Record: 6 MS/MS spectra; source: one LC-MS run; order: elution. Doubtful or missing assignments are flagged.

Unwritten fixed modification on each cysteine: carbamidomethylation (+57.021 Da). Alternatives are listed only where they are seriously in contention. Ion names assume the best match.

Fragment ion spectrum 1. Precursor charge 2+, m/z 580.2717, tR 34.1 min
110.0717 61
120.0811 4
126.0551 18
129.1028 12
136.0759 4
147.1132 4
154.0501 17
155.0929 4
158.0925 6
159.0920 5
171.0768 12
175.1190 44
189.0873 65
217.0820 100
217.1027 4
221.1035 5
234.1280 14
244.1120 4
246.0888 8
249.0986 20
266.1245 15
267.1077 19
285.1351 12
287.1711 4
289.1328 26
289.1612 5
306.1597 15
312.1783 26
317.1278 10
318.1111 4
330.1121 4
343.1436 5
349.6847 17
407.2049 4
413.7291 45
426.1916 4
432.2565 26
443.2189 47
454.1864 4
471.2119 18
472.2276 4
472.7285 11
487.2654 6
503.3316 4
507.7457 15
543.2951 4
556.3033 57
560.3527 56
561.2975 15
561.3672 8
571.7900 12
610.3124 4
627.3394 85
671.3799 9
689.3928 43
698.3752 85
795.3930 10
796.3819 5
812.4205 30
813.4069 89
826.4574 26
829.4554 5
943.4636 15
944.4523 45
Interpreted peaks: b2+ at 217.0820, y6+ at 698.3752, y5+ at 627.3394, a2+ at 189.0873, imm(H) at 110.0717, y4+ at 556.3033, y3+ at 443.2189, y1+ at 175.1190, y7+ at 812.4205, y2+ at 312.1783, y8+ at 943.4636, int(MNA) at 317.1278, y7-NH3+ at 795.3930, int(MN) at 246.0888, y1-NH3+ at 158.0925, y3-NH3+ at 426.1916, y5-NH3+ at 610.3124, b3-H2O+ at 330.1121
Top hit: SEMNAALMHR
Confidence: 99%
Alternative assignments: none found
Matched intensity: 49%; Protein match: GRB2-related adapter protein 2 (GRAP2, O75791)

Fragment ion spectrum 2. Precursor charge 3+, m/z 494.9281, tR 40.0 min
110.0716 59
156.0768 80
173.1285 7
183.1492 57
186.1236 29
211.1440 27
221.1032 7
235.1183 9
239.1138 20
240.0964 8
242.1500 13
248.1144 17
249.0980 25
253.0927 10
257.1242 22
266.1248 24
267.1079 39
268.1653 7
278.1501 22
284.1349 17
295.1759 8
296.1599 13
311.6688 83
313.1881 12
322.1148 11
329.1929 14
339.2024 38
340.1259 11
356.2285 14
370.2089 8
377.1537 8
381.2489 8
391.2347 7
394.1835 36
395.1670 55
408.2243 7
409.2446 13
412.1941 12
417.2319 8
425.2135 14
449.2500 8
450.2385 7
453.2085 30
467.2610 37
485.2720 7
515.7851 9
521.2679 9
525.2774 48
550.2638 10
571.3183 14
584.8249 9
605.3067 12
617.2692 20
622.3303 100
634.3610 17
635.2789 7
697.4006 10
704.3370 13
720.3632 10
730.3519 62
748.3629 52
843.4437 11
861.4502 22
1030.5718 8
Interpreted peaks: y5+ at 622.3303, y5++ at 311.6688, y1+ at 156.0768, b7-H2O+ at 730.3519, imm(H) at 110.0716, int(LP-CO) at 183.1492, y3-NH3+ at 395.1670, b7+ at 748.3629, y4+ at 525.2774, y2-NH3+ at 267.1079, int(PLQ) at 339.2024, y8++ at 467.2610, y3-H2O+ at 394.1835, b4+ at 453.2085, int(LP) at 211.1440, y2-H2O+ at 266.1248, b8+ at 861.4502, int(PPT-H2O) at 278.1501, int(QQ) at 257.1242, y2+ at 284.1349, a4+ at 425.2135, int(PPT) at 296.1599, int(PPTL) at 409.2446, int(LQ) at 242.1500, y3+ at 412.1941, y5-NH3+ at 605.3067, int(SDH-H2O) at 322.1148, b8-H2O+ at 843.4437, int(SDH) at 340.1259, int(DH) at 253.0927, b5+ at 550.2638, a7+ at 720.3632, int(HP) at 235.1183, y9++ at 515.7851, int(LQQ) at 370.2089, y9+ at 1030.5718, a2+ at 173.1285
Top hit: LSDHPPTLPLQQH
Confidence: 99%
Alternative assignments: none found
Matched intensity: 77%; Protein match: GRB2-related adapter protein 2 (GRAP2, O75791)

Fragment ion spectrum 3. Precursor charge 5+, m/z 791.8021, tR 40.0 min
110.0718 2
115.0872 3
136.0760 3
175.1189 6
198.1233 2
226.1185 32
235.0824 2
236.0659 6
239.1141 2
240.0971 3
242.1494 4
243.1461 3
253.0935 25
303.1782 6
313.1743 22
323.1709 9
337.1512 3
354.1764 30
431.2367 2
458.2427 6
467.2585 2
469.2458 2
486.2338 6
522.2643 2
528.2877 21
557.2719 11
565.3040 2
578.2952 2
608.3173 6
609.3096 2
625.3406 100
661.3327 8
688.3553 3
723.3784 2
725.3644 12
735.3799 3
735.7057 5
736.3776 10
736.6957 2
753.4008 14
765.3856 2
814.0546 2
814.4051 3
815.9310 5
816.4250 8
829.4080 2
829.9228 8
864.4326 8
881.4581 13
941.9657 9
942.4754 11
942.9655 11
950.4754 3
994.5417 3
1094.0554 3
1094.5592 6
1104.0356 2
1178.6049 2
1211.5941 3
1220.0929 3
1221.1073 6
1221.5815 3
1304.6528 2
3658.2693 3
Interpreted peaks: y5+ at 625.3406, int(QP) at 226.1185, int(QPQ) at 354.1764, b2+ at 253.0935, y5++ at 313.1743, y4+ at 528.2877, y6+ at 753.4008, y7+ at 881.4581, b16++ 13C at 942.4754, int(PPQYA) at 557.2719, y6-NH3+ at 736.3776, int(PQP) at 323.1709, b16++ at 941.9657, b6+ at 661.3327, y7-NH3+ at 864.4326, b19-H2O++ 13C at 1094.5592, y1+ at 175.1189, y2+ at 303.1782, y5-NH3+ at 608.3173, int(PPQY) at 486.2338, b19+++ at 735.7057, int(LQ) at 242.1494, b21-NH3++ at 1211.5941, b21++ at 1220.0929, imm(Y) at 136.0760, y8+ at 994.5417, b19-H2O++ at 1094.0554, int(PLQQ) at 467.2585, imm(H) at 110.0718, y3+ at 431.2367, b14++ at 829.4080, int(QP-CO) at 198.1233, b2-H2O+ at 235.0824, b13++ at 765.3856
Top hit: DHPPTLPLQQHQHQPQPPQYAPAPQQ(deam)LQQPPQQR
Confidence: 30%
Alternative assignments: DHPPTLPLQQHQHQPQPPQYAPAPQ(deam)QLQQPPQQR (confidence 30%); DHPPTLPLQQHQHQPQPPQ(deam)YAPAPQQLQQPPQQR (confidence 20%); DHPPTLPLQQHQHQPQPPQYAPAPQQLQQPPQQR with an M+1 precursor (confidence 5%); anything else (confidence 15%)
Protein match: GRB2-related adapter protein 2 (GRAP2, O75791)

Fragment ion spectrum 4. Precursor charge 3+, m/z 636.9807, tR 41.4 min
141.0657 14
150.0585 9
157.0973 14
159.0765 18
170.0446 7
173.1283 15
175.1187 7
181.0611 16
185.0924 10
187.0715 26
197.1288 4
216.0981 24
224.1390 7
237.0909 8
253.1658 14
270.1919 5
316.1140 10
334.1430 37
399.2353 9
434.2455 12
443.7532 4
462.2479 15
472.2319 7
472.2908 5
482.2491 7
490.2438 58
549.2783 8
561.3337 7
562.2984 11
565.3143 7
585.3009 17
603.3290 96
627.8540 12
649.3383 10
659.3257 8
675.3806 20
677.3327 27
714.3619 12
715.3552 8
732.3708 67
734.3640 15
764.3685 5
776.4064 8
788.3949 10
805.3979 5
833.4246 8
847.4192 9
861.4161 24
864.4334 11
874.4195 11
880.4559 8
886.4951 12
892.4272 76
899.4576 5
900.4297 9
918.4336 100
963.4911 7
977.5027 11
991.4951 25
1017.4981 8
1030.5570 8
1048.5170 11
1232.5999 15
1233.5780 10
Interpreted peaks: y8+ at 918.4336, y5+ at 603.3290, b10+ at 892.4272, y6+ at 732.3708, y4+ at 490.2438, y3+ at 334.1430, b7+ at 677.3327, int(GE) at 187.0715, b11+ at 991.4951, y7+ at 861.4161, b2+ at 216.0981, int(GE-CO) at 159.0765, y12+ at 1232.5999, int(VG) at 157.0973, y6-H2O+ at 714.3619, a10+ at 864.4334, b10-H2O+ at 874.4195, b12+ at 1048.5170, int(GEE) at 316.1140, int(PS) at 185.0924, b16++ at 788.3949, a7+ at 649.3383, y17++ at 847.4192, y1+ at 150.0585, y8-H2O+ at 900.4297, int(EIR) at 399.2353, b7-H2O+ at 659.3257, y2+ at 237.0909, y9+ at 1017.4981, y4-H2O+ at 472.2319, int(IR) at 270.1919, b8+ at 764.3685
Top hit: SQGGPHLSGAVGEEIRPSM
Confidence: 99%
Alternative assignments: none found
Matched intensity: 71%; Protein match: GRB2-related adapter protein 2 (GRAP2, O75791)

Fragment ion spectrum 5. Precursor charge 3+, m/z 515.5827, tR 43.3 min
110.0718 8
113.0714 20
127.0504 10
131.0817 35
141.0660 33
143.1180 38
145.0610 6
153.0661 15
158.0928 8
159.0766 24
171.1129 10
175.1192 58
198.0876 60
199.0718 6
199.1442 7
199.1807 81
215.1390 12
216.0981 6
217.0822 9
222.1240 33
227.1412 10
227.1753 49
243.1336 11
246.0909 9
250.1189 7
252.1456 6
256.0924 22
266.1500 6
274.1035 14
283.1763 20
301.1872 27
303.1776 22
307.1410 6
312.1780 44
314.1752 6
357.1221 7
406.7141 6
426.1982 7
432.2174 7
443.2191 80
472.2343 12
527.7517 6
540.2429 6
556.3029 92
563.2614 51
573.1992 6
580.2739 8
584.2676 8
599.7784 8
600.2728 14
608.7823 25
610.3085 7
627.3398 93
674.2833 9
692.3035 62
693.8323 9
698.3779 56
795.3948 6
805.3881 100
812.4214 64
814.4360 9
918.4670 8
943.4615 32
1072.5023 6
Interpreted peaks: y5+ at 627.3398, y4+ at 556.3029, y3+ at 443.2191, y7+ at 812.4214, b3-H2O+ at 198.0876, y1+ at 175.1192, y6+ at 698.3779, y2+ at 312.1780, int(GL-CO) at 143.1180, a2+ at 131.0817, b2-H2O+ at 141.0660, y8+ at 943.4615, y11++ at 608.7823, b2+ at 159.0766, int(GSE-H2O) at 256.0924, y11-NH3++ at 600.2728, int(GSE) at 274.1035, y8++ at 472.2343, int(GL) at 171.1129, int(GS-H2O) at 127.0504, int(SE) at 217.0822, int(MN) at 246.0909, y13++ at 693.8323, imm(H) at 110.0718, b7-H2O+ at 584.2676, y1-NH3+ at 158.0928, y10++ at 580.2739, y11-H2O++ at 599.7784, y5-NH3+ at 610.3085, y9+ at 1072.5023, y7++ at 406.7141, y5++ at 314.1752, int(GS) at 145.0610, y9-H2O++ at 527.7517, y7-NH3+ at 795.3948, int(SE-H2O) at 199.0718, b3+ at 216.0981
Top hit: GTGLGSEMNAALMHR
Confidence: 99%
Alternative assignments: none found
Matched intensity: 61%; Protein match: GRB2-related adapter protein 2 (GRAP2, O75791)

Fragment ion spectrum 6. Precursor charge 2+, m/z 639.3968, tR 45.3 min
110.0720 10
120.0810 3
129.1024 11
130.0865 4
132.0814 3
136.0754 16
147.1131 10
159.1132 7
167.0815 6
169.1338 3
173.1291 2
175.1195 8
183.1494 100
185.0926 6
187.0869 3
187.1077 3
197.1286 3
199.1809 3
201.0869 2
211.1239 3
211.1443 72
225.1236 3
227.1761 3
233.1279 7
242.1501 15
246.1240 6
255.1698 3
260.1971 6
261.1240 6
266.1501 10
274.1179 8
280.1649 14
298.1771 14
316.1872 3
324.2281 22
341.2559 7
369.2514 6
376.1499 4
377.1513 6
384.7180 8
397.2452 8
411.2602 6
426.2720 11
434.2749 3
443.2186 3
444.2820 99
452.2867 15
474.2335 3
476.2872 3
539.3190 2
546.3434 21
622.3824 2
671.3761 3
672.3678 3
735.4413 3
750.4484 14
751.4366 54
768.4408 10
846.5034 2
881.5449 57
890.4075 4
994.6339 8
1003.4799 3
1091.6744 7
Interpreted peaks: int(PI-CO) at 183.1494, y4+ at 444.2820, int(PI) at 211.1443, y8+ at 881.5449, y7-NH3+ at 751.4366, int(PII) at 324.2281, y10++ at 546.3434, int(PIIQ) at 452.2867, int(IQ) at 242.1501, y7-H2O+ at 750.4484, int(SPI) at 298.1771, int(SPI-H2O) at 280.1649, y4-H2O+ at 426.2720, y1-H2O+ at 129.1024, y1+ at 147.1131, b3-H2O+ at 266.1501, y9+ at 994.6339, b4+ at 397.2452, a2+ at 159.1132, y10+ at 1091.6744, y2+ at 260.1971, int(SPII) at 411.2602, a4+ at 369.2514, int(SP) at 185.0926, int(SP-H2O) at 167.0815, y1-NH3+ at 130.0865, int(PV) at 197.1286, b2+ at 187.1077, int(II-CO) at 199.1809, int(II) at 227.1761, int(PV-CO) at 169.1338, b7+ at 735.4413
Top hit: VSPIIQPVPSIK
Confidence: 99%
Alternative assignments: none found
Matched intensity: 80%; Protein match: Ubiquitin carboxyl-terminal hydrolase 8 (USP8, P40818)

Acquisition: This one is from Homo sapiens. The spectra were recorded with HCD fragmentation.